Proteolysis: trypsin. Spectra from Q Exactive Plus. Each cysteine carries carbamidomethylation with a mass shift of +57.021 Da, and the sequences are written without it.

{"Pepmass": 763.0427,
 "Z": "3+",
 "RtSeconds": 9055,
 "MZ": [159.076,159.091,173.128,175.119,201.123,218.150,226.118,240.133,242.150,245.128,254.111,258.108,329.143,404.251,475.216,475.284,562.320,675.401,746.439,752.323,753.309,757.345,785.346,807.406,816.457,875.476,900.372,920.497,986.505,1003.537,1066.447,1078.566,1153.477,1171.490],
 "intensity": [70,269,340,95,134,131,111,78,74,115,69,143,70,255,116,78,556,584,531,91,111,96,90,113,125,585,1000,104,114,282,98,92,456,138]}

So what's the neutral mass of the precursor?
First m/z − 1.00728, then × 3: 2286.106 Da.

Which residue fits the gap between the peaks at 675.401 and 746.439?
Measured gap 71.038 versus residue mass 71.037: a match to alanine (A).

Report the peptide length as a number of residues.
Its length is 21 residues.

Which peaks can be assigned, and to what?
y2 at 218.150, y4 at 404.251, y5 at 475.284, y6 at 562.320, y7 at 675.401, y8 at 746.439, y9 at 875.476, y10 at 1003.537, b2 at 245.128, b6 at 785.346, b7 at 900.372, b10 at 1171.490, y2-NH3 at 201.123, y10-NH3 at 986.505, b9-H2O at 1066.447, b10-H2O at 1153.477, internal SA at 159.076, internal LQ at 242.150, internal QE at 258.108, internal QEA at 329.143, internal PVYD at 475.216, internal PVYDYD at 753.309

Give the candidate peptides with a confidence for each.
- FPVYDYDPSSLQEALSASVAK (99%)

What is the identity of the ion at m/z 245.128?
mz=245.128; ion=b2; description=the first 2 residues (FP), charge 1+

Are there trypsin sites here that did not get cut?
No.